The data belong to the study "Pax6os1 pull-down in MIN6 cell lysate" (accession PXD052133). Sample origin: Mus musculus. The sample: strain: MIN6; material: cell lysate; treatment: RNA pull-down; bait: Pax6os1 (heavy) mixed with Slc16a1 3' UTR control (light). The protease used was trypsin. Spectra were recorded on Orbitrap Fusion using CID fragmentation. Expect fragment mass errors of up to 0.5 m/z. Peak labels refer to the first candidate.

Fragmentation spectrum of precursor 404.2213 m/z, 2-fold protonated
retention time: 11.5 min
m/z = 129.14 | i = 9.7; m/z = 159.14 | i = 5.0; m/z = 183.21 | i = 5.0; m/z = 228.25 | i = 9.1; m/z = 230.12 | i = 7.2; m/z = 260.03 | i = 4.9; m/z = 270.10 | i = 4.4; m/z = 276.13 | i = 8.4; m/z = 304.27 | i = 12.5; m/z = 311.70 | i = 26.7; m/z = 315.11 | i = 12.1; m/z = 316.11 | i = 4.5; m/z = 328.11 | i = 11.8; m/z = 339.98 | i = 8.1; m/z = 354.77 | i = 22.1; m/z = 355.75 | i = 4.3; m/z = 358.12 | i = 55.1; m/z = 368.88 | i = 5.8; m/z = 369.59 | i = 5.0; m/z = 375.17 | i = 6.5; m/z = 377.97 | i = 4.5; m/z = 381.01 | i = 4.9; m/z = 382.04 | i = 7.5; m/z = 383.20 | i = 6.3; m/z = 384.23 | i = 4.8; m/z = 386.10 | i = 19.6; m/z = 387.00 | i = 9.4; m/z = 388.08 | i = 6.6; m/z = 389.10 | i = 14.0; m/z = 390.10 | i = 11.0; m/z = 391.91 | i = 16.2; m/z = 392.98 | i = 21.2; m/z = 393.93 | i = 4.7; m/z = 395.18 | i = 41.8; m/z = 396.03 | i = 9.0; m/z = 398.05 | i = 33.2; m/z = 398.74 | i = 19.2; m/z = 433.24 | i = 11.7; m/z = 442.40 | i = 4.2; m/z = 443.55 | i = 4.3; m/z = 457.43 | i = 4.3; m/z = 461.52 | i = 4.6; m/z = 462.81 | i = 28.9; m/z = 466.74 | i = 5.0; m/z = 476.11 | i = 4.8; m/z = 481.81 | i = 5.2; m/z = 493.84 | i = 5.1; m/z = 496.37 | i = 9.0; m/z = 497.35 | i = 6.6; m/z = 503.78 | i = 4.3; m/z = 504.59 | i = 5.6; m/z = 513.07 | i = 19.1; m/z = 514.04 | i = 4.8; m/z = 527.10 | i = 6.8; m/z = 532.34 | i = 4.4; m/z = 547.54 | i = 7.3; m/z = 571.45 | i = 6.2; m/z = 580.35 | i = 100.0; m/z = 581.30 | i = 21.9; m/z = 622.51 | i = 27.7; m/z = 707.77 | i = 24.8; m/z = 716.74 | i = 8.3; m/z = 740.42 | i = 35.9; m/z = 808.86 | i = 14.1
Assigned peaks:
- 354.77: y6(2+)
- 496.37: y4-H2O
- 276.13: b3-H2O
- 375.17: b4-H2O
- 129.14: a2
- 395.18: precursor-H2O(2+)
Candidate sequences:
  VGHVTER(+10) (80%)
Observed mass: 806.428 Da